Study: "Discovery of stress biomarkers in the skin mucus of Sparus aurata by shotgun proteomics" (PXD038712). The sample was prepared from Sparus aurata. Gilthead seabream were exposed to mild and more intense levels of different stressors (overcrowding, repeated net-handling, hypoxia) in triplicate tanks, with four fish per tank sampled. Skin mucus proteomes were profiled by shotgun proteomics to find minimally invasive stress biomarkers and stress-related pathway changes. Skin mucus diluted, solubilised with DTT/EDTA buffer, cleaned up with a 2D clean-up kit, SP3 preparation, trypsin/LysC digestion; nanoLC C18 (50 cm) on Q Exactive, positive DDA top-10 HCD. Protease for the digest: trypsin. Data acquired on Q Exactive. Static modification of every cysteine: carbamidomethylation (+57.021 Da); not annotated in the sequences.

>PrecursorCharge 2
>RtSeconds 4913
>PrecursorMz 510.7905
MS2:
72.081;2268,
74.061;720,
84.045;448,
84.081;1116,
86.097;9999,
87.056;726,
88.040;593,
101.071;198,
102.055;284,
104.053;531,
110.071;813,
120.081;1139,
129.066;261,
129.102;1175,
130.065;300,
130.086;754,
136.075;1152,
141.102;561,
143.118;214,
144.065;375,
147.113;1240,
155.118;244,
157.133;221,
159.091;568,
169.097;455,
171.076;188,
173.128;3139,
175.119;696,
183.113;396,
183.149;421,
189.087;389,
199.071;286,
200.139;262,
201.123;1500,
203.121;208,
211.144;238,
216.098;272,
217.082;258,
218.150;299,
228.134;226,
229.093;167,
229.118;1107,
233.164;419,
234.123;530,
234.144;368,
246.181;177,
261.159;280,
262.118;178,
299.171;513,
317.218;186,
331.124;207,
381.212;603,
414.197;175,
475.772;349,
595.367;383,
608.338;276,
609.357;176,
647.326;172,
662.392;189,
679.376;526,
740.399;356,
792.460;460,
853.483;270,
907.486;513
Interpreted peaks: y1 +K 147.113 | y2 +A 218.150 | y3 +Y 381.212 | y5 +NI 608.338 | y6 +A 679.376 | y7 +L 792.460 | y8 +D 907.486 | b2 +ID 229.118 | y1-H2O 129.102 | y1-NH3 130.086 | y2-H2O 200.139 | a2 201.123 | internal NI 228.134 | internal LAN 299.171 | internal DLAN 414.197 | immonium K-NH3 84.081 | immonium L/I 86.097 | immonium N 87.056 | immonium D 88.040 | immonium Y 136.075
Rank 1: IDLANIYAK
Assignment confidence: 0.65
Other candidates: IDLANLYAK (0.30)
The I/L forms fit the peaks equally well.